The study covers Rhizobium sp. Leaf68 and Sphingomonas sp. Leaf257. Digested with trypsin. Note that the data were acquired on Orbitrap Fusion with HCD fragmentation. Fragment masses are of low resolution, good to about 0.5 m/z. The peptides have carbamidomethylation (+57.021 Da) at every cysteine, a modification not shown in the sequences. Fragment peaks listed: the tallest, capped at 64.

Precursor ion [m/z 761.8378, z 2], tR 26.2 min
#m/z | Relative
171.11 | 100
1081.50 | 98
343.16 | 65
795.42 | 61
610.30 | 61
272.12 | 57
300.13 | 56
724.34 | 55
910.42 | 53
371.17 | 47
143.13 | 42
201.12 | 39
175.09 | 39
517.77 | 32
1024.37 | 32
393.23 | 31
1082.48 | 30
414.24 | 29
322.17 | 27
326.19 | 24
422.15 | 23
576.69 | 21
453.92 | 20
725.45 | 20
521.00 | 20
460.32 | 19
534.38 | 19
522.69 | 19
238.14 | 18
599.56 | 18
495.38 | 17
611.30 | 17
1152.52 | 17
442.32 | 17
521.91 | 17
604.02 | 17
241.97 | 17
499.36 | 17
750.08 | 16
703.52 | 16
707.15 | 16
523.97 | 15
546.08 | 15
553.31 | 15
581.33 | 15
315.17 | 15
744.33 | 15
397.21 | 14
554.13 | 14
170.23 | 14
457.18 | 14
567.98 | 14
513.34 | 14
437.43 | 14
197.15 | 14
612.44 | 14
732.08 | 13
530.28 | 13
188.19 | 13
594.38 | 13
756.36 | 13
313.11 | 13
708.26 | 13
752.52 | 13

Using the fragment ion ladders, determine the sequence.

Neutral mass 1521.661 Da (precursor m/z 761.8378, 2+).

y ladder from the C-terminus, baseline water + proton = 19.018:
y1 175.09: +156.07 = R
y2 322.17: +147.08 = F
y3 393.23: +71.06 = A
y4 553.31: +160.08 = C(+57.02)
y5 610.30: +56.99 = G
y6 724.34: +114.04 = N
y7 795.42: +71.08 = A
y8 910.42: +115.00 = D
y9 1024.37: +113.95 = N
y10 1081.50: +57.13 = G
y11 1152.52: +71.02 = A
Last y -> MH+ (whole peptide): 370.15 = a stretch of undetermined residues

Beginning at a proton (1.007), read the b ions from the N-terminus:
b2 171.11: +170.10 = a gap (could be A + V, or G + L/I, in either order)
b3 300.13: +129.02 = E
b4 371.17: +71.04 = A
b5 442.32: +71.15 = A
b6 499.36: +57.04 = G

Putting the steps together: <170.10>EAAGNDANGCAFR. This is not a full sequence.

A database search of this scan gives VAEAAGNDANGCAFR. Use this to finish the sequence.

170.10 = VA (calculated 170.106)
Calculated mass 1521.663 Da; observed 1521.661 Da.

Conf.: 99%
Ion assignments: {"175.09": "y1", "322.17": "y2", "393.23": "y3", "553.31": "y4", "610.30": "y5", "724.34": "y6", "795.42": "y7", "910.42": "y8", "1024.37": "y9", "1081.50": "y10", "1152.52": "y11", "171.11": "b2", "300.13": "b3", "371.17": "b4", "442.32": "b5", "499.36": "b6", "143.13": "a2", "272.12": "a3", "343.16": "a4", "414.24": "a5", "611.30": "y5+i", "725.45": "y6+i", "1082.48": "y10+i"}